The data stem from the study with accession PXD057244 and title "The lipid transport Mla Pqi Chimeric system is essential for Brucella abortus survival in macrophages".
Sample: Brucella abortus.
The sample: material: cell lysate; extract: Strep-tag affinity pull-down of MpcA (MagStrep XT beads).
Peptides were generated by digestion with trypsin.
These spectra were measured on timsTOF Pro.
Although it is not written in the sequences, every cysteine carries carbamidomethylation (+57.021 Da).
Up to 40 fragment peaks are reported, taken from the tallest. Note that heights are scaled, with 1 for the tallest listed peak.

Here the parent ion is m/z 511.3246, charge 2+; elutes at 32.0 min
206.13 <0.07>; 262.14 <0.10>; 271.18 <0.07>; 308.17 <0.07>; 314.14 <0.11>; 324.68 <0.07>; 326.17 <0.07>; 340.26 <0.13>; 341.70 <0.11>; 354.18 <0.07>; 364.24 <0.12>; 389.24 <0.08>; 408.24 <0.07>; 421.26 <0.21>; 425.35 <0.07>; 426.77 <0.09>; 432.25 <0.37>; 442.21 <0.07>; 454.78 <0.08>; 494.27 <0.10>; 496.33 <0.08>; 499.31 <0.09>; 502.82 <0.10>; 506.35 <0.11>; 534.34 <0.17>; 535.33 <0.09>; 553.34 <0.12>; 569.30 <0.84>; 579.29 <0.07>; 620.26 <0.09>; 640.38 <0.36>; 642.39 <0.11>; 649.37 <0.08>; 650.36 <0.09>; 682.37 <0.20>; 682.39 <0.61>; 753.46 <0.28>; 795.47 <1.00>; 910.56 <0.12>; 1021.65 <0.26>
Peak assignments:
262.14 → y2 +DK
432.25 → y4 +GL
569.30 → y5 +H
682.39 → y6 +L
341.70 → y6^2+
795.47 → y7 +I
454.78 → y8^2+ +I
340.26 → b3 +LII
389.24 → y7-H2O^2+
308.17 → int LHG
364.24 → int ILH
421.26 → int ILHG
Rank 1: LIILHGLDK (secure)
PTMs: none | Elemental formula: C48H84N12O12 | Calculated mass: 1020.6332 Da | Error: +1.4 ppm | Backbone bonds with an ion: 6 of 8 | Protein: Molybdopterin molybdenumtransferase (moeA, Q57CZ6) | Position in protein: 120-128 | Order not fixed by the main ion series: G6-L7, D8-K9